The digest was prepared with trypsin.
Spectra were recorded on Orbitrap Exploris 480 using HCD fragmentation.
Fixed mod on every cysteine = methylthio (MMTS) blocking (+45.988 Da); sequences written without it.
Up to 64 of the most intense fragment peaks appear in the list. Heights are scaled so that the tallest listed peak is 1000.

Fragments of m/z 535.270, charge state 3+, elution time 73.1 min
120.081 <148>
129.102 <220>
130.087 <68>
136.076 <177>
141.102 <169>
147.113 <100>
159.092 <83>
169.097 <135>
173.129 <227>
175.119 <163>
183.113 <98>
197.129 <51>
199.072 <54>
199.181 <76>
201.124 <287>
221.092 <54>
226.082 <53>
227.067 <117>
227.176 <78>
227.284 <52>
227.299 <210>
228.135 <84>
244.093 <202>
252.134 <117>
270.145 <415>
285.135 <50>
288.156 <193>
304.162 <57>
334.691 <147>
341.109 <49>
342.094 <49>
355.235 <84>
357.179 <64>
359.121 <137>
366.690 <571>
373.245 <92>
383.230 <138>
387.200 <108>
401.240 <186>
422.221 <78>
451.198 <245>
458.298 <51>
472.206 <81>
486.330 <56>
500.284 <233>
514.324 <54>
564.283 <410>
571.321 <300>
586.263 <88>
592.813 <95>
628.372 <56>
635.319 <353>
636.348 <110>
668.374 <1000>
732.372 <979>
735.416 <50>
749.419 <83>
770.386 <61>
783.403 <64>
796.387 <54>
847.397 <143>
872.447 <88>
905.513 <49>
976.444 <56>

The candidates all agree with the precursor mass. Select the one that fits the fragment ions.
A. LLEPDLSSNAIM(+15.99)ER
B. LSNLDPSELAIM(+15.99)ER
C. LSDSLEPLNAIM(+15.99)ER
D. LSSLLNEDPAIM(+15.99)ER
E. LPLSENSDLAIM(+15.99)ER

Option: D; peptide: LSSLLNEDPAIM(+15.99)ER. Matched ions (b and y): 6 for A, 6 for B, 6 for C, 14 for D and 5 for E.

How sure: confident, 99%
Fragment ions: 141.102: PA-CO internal, 169.097: PA internal, 173.129: a2, 175.119: y1, 183.113: b2-H2O, 199.181: LL-CO internal, 201.124: b2, 226.082: NE-H2O internal, 227.176: LL internal, 228.135: LN internal, 244.093: NE internal, 270.145: b3-H2O, 288.156: b3, 304.162: y2, 334.691: y6-CH4SO++, 341.109: NED-H2O internal, 357.179: LNE internal, 359.121: NED internal, 366.690: y6++, 373.245: a4, 383.230: b4-H2O, 387.200: y3-CH4SO, 401.240: b4, 451.198: y3, 472.206: LNED internal, 486.330: a5, 500.284: y4-CH4SO, 514.324: b5, 564.283: y4, 571.321: y5-CH4SO, 628.372: b6, 635.319: y5, 668.374: y6-CH4SO, 732.372: y6, 783.403: y7-CH4SO, 847.397: y7, 976.444: y8